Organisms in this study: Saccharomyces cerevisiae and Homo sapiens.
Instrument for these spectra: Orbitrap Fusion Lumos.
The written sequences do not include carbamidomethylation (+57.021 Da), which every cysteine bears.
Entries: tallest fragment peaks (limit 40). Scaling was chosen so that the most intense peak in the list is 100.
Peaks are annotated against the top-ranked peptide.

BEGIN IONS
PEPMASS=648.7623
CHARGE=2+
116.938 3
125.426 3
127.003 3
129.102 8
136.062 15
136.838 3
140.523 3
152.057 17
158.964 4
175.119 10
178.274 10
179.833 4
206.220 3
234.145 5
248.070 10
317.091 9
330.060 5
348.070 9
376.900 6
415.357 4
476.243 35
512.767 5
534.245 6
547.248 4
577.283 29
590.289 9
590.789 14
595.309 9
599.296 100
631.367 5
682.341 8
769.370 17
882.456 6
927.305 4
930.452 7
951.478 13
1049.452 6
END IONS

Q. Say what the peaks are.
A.
234.145  y2
595.309  y5
682.341  y6
769.370  y7
882.456  y8
1049.452  y9
248.070  b2
129.102  y1-H2O
951.478  y9-H3PO4
476.243  y9-H3PO4++
317.091  b3-H3PO4

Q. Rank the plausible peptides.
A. {"SCS(+79.97)LSSPTYSK": "firm, 99%"}